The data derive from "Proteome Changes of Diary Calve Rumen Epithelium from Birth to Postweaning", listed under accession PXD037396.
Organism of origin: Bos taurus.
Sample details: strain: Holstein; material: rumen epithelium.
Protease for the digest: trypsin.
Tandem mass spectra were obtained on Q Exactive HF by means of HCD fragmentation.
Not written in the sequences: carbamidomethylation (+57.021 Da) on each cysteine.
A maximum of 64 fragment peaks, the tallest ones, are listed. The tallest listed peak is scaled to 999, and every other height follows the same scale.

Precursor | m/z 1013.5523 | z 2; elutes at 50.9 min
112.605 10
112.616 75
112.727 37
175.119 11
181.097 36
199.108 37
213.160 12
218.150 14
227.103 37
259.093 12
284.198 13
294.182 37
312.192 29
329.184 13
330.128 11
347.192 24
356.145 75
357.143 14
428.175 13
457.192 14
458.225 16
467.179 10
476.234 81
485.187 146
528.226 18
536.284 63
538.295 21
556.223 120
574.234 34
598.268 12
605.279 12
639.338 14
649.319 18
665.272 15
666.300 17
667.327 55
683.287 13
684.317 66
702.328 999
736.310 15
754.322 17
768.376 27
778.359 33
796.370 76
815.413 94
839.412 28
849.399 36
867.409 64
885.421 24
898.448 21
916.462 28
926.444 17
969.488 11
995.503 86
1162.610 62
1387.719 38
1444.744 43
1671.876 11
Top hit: VLAAGGLGPGAPLTSLDPTYR - very likely, 90%
PTMs: none
Chemical formula: C91H148N24O28
Mass error: +0.3 ppm
Intensity explained: 9%
Bonds covered: 8 of 20
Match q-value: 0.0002
Protein: V-set and immunoglobulin domain containing 10 like (VSIG10L, F1MKV3)
Residues: 268-288
Measured neutral mass: 2025.090 Da
Order not shown by the fragments: V1-L2, G5-L7, P9-A11, P12-D17, P18-Y20
Assigned peaks:
y1: 175.119
y4: 536.284
y10: 1162.610
y13: 1387.719
y14: 1444.744
y17: 1671.876
b2: 213.160
b3: 284.198